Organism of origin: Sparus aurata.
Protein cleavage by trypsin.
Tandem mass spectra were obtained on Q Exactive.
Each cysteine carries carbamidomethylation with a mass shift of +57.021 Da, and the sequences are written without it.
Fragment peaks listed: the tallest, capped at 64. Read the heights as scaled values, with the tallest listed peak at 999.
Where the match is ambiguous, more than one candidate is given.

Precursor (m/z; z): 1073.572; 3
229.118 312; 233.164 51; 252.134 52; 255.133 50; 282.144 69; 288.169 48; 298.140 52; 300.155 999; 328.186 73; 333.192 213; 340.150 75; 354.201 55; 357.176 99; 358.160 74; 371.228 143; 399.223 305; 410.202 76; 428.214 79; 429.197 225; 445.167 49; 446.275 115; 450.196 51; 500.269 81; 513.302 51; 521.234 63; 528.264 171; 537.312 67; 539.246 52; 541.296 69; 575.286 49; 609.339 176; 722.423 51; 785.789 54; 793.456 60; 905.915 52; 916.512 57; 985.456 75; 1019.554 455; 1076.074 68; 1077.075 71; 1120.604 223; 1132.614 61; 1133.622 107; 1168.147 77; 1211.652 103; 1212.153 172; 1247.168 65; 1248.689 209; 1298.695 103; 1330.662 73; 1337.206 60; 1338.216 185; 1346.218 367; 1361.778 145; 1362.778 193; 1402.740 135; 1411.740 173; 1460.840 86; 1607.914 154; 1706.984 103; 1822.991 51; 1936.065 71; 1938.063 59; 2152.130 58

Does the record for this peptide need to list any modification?
None.

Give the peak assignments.
333.192: y2; 446.275: y3; 609.339: y4; 722.423: y5; 793.456: y6; 1019.554: y8; 1120.604: y9; 1248.689: y10; 1361.778: y11; 1460.840: y12; 1607.914: y13; 1706.984: y14; 1936.065: y16; 1076.074: y18++; 1132.614: y19++; 1211.652: y21++; 1247.168: y22++; 1346.218: y24++; 300.155: b3; 399.223: b4; 528.264: b5; 1337.206: y24-H2O++; 282.144: b3-H2O; 371.228: a4; 500.269: a5; 229.118: internal VE; 298.140: internal PEA; 328.186: internal VEV; 340.150: internal EVE-H2O; 357.176: internal PTAS; 358.160: internal EVE; 428.214: internal PTASA; 445.167: internal NTND; 541.296: internal PTASAL; 1212.153: y21++ iso1; 1362.778: y11 iso1

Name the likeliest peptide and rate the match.
AVEVEPTASALNTNDVFVLKTPEALYLWK
Match probability: 99%

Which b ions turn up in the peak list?
b3, b4 and b5.

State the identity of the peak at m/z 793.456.
m/z 793.456 = y6; the last 6 residues (ALYLWK), charge 1+.